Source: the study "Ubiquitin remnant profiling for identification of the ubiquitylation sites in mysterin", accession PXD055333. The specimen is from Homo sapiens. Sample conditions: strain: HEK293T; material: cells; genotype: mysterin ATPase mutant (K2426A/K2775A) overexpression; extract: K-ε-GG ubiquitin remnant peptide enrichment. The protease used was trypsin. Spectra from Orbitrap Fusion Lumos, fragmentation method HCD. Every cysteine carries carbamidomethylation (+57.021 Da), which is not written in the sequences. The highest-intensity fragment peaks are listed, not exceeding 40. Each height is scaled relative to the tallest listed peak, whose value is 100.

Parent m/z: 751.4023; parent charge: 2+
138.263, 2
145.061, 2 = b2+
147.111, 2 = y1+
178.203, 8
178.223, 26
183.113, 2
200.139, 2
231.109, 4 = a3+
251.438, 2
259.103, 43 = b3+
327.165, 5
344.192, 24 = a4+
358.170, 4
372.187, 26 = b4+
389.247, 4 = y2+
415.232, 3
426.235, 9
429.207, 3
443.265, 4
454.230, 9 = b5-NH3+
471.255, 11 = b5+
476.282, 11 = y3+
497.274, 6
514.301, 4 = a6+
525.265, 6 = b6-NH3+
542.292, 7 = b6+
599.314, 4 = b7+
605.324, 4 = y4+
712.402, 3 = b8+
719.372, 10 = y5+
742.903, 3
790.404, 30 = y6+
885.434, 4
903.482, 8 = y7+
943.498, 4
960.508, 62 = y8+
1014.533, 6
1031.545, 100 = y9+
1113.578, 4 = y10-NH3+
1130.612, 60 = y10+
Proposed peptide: SGNIVAGIANESK[+114.0429]K (confident)
Mods: a diglycine remnant of ubiquitin on K13
Calculated monoisotopic mass: 1500.7896 Da
Error: +0.3 ppm
Intensity explained: 82%
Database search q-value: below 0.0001
Residues whose order the peaks leave open: S1-G2